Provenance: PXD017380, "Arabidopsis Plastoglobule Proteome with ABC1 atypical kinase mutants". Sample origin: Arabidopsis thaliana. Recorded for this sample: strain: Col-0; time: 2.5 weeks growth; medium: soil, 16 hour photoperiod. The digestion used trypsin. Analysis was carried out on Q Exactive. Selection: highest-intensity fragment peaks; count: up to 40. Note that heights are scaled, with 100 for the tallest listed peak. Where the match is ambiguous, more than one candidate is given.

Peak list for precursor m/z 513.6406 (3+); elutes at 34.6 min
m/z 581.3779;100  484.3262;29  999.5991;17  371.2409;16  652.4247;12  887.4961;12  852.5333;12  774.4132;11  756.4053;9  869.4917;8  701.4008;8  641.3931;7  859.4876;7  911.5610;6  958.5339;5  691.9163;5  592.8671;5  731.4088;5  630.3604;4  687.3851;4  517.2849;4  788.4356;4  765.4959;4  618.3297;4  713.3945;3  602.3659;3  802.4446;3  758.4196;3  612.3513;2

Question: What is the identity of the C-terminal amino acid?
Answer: Arginine, symbol R.

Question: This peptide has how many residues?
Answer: It contains 14 residues.

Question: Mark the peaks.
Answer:
mz,ion
371.2409,y3
484.3262,y4
581.3779,y5
652.4247,y6
765.4959,y7
852.5333,y8
999.5991,y9
592.8671,y10²⁺
641.3931,y11²⁺
691.9163,y12²⁺
687.3851,b6
774.4132,b7
887.4961,b8
958.5339,b9
756.4053,b7-H2O
869.4917,b8-H2O
630.3604,PK[+57.0215]FSL internal
701.4008,PK[+57.0215]FSLA internal

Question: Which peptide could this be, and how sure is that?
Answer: GVTPK[+57.0215]FSLAPLVPR
Confidence in the match: 90%

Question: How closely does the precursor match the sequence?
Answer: The m/z should be 513.6400 in theory, so the error is +1.2 ppm.

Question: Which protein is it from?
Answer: Phosphoglycerate kinase 1, chloroplastic (PGK1, Q9LD57), residues 145 to 158; the same sequence is also encoded elsewhere (other genes: 2).

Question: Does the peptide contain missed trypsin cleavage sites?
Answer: Zero.